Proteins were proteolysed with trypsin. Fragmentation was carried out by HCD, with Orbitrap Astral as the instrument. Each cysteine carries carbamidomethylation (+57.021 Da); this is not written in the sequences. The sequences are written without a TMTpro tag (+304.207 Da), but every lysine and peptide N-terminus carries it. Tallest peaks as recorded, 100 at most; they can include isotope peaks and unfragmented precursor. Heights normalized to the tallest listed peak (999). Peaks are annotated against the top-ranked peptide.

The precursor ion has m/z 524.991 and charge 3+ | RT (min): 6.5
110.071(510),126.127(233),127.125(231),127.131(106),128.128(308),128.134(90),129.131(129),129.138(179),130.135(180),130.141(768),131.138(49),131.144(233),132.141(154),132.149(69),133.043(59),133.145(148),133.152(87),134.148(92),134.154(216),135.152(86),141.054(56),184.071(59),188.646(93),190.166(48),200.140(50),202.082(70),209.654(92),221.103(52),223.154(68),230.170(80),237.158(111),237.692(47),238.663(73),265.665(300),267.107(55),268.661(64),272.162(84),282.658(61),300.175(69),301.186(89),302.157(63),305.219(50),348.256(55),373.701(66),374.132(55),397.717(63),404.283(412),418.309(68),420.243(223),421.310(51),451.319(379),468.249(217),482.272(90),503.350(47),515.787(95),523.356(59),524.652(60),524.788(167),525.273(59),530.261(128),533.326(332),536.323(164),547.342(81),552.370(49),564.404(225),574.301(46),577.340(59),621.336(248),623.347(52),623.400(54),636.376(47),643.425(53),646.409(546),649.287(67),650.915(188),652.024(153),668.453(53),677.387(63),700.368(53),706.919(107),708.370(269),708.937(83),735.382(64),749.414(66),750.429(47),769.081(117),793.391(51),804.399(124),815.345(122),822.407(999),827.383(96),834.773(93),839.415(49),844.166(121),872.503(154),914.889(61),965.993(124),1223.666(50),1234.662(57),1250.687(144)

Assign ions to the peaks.
m/z 451.32: y(1)
m/z 564.40: y(2)
m/z 420.24: b(1)
m/z 533.33: b(2)
m/z 646.41: b(3)
m/z 872.50: b(5)
m/z 110.07: immonium H
m/z 126.13: reporter ion
m/z 127.13: reporter ion
m/z 127.13: reporter ion
m/z 128.13: reporter ion
m/z 128.13: reporter ion
m/z 129.13: reporter ion
m/z 129.14: reporter ion
m/z 130.14: reporter ion
m/z 130.14: reporter ion
m/z 131.14: reporter ion
m/z 131.14: reporter ion
m/z 132.14: reporter ion
m/z 132.15: reporter ion
m/z 133.15: reporter ion
m/z 133.15: reporter ion
m/z 134.15: reporter ion
m/z 134.15: reporter ion
m/z 135.15: reporter ion

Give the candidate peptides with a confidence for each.
DLLPEHLK
Reliability: highly likely, 95%

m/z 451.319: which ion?
The peak at m/z 451.319 comes from y(1), that is, the last residue (K), charge 1+.

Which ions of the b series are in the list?
b1, b2, b3 and b5.

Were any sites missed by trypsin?
Count: 0.

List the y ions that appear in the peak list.
y1 and y2.